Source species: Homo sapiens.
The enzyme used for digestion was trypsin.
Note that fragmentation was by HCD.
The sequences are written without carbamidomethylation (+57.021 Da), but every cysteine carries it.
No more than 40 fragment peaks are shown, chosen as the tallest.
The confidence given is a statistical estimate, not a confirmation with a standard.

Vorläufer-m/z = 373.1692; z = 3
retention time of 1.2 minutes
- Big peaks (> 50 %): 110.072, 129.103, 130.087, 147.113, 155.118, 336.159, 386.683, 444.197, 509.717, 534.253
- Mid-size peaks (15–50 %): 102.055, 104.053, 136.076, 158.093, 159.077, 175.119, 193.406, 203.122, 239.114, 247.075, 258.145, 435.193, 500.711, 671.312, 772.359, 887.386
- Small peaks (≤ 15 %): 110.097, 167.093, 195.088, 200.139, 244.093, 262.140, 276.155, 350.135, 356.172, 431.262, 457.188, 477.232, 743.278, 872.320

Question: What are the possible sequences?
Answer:
#1 VMDTHGSNEK | very strong

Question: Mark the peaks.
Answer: 147.113 -> y1; 276.155 -> y2; 477.232 -> y4; 534.253 -> y5; 671.312 -> y6; 336.159 -> y6++; 772.359 -> y7; 386.683 -> y7++; 887.386 -> y8; 444.197 -> y8++; 509.717 -> y9++; 129.103 -> y1-H2O; 130.087 -> y1-NH3; 258.145 -> y2-H2O; 435.193 -> y8-H2O++; 500.711 -> y9-H2O++; 203.122 -> a2; 167.093 -> internal HG-CO; 195.088 -> internal HG; 239.114 -> internal TH; 244.093 -> internal NE; 247.075 -> internal MD; 102.055 -> E immonium; 104.053 -> M immonium; 110.072 -> H immonium

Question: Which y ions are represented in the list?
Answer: y1, y2, y4, y5, y6, y7, y8 and y9.

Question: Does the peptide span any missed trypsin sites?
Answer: No, none.

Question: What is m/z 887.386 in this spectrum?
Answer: Ion y8 is the peak at m/z 887.386: the last 8 residues (DTHGSNEK), charge 1+.